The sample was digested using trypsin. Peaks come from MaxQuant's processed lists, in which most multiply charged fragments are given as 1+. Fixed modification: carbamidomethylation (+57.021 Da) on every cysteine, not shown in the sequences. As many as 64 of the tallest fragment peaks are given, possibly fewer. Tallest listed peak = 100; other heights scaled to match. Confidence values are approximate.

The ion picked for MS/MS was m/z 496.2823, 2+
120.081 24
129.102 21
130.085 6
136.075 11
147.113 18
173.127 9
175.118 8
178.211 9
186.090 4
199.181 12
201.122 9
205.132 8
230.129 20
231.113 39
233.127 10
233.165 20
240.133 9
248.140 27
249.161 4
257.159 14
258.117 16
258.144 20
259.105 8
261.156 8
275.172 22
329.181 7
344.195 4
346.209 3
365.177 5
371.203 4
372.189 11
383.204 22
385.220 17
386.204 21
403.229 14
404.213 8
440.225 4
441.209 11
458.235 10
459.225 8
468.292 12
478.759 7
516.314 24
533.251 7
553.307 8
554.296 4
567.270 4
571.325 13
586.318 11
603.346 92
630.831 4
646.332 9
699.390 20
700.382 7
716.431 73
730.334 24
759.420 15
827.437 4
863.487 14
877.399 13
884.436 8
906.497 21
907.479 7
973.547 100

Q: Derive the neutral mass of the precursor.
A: 990.550 Da. Working: subtract the proton mass 1.00728 from the m/z, then multiply by 2.

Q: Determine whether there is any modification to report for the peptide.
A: Negative.

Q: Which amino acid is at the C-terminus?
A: K = lysine.

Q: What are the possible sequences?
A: QFLSLQQK - firm, 99%

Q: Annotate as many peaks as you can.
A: 603.346 is y5 | 716.431 is y6 | 248.140 is a2 | 516.314 is y4 | 120.081 is imm(F) | 275.172 is y2 | 386.204 is y3-NH3 | 129.102 is y1-H2O | 258.144 is y2-NH3 | 147.113 is y1 | 385.220 is y3-H2O | 257.159 is y2-H2O | 403.229 is y3 | 571.325 is b5-H2O | 586.318 is y5-NH3 | 372.189 is b3-NH3 | 458.235 is b4-H2O | 201.122 is int(LS) | 173.127 is int(LS-CO) | 259.105 is b2-NH3 | 459.225 is b4-NH3 | 329.181 is int(SLQ) | 130.085 is y1-NH3 | 827.437 is b7-H2O